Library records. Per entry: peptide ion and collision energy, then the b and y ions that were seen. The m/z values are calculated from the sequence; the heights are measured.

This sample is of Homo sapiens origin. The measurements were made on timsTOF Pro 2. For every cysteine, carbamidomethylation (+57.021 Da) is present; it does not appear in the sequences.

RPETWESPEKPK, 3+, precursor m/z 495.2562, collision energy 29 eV
(244.166,75) <y2>;
(383.204,100) <b3>;
(484.251,44) <b4>;
(492.233,33) <b8^2>;
(500.759,56) <y8^2>;
(501.303,53) <y4>;
(598.356,33) <y5>;
(670.331,56) <b5>;
(685.388,48) <y6>;
(799.373,32) <b6>;
(814.430,41) <y7>

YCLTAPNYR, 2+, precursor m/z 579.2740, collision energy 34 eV
(324.101,68) <b2>;
(338.182,97) <y2>;
(437.185,71) <b3>;
(549.278,100) <y4>;
(609.270,47) <b5>;
(620.315,41) <y5>;
(721.363,86) <y6>;
(834.447,71) <y7>;
(994.477,32) <y8>

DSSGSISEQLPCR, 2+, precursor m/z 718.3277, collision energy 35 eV
(347.120,54) <b4>;
(432.202,100) <y3>;
(434.152,51) <b5>;
(545.286,67) <y4>;
(634.268,89) <b7>;
(673.345,41) <y5>;
(802.388,68) <y6>;
(889.420,57) <y7>;
(891.369,74) <b9>;
(1002.504,31) <y8>;
(1004.453,18) <b10>;
(1089.536,37) <y9>;
(1233.589,23) <y11>

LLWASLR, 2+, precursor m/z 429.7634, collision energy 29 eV
(288.203,28) <y2>;
(375.235,20) <y3>;
(446.272,80) <y4>;
(632.352,100) <y5>;
(745.436,71) <y6>

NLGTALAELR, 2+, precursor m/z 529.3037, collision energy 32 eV
(228.134,54) <b2>;
(285.156,23) <b3>;
(288.203,47) <y2>;
(417.246,40) <y3>;
(488.283,64) <y4>;
(601.367,35) <y5>;
(641.362,46) <b7>;
(672.404,100) <y6>;
(773.452,57) <y7>;
(830.473,71) <y8>;
(943.557,61) <y9>